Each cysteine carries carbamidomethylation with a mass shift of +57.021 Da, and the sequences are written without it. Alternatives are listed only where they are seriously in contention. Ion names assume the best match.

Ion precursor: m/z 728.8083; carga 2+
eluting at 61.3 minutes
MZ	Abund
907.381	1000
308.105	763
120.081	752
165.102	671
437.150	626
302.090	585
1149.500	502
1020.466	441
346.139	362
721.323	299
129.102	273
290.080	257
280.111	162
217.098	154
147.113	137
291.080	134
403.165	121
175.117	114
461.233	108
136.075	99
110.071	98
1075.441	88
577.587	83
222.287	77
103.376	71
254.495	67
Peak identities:
120.08 F immonium
129.10 y1-H2O
147.11 y1
280.11 a2
290.08 int CE
308.11 b2
403.17 int CEL
437.15 b3
461.23 y4
721.32 y6
907.38 y8
1020.47 y9
1149.50 y10
Putative IDs:
#1 FCELGEMENAEK [confident, 99%]
Chemical formula: C60H93N15O23S2 | Calculated mass: 1455.6010 Da | Precursor error: +0.7 ppm | Share of listed intensity explained: 68% | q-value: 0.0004 | Precursor neutral mass: 1455.602 Da

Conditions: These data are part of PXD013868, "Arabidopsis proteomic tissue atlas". The analysed material came from Arabidopsis thaliana. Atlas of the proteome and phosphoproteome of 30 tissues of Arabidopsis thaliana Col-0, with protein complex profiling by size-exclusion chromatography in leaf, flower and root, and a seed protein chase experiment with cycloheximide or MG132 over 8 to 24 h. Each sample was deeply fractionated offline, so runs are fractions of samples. Sample details: strain: Columbia-0; genotype: wild type. Digest: trypsin. MS2 spectra: HCD, acquired on Q Exactive HF.